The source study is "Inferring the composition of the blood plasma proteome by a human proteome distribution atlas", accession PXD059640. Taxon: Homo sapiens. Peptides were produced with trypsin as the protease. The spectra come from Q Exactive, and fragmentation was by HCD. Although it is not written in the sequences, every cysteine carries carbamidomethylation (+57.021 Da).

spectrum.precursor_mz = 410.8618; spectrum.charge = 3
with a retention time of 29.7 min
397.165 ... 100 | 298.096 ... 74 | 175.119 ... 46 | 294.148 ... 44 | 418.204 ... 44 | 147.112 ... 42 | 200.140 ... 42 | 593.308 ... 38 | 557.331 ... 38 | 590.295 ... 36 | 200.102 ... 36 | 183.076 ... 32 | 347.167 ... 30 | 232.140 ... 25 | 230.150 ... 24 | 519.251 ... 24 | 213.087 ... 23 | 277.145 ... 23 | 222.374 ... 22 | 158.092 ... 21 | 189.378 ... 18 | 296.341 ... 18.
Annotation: b3+ at 397.165 | b2+ at 298.096 | y1+ at 175.119 | y4+ at 418.204 | y3+ at 347.167 | y5+ at 519.251 | y1-NH3+ at 158.092
Assignment: HCVMIATAGDR (99%)
Mods: only the fixed ones
Elemental formula: C49H83N17O16S2
Calculated mass: 1229.5645 Da
Error: -0.8 ppm
Bond coverage: 6 of 10
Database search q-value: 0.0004
Protein: Chaperone Ric-8A (RIC8A, Q9NPQ8)
Organism: Homo sapiens
Neutral mass: 1229.564 Da
Order not fixed by the main ion series: H1-C2, M4-A6, G9-D10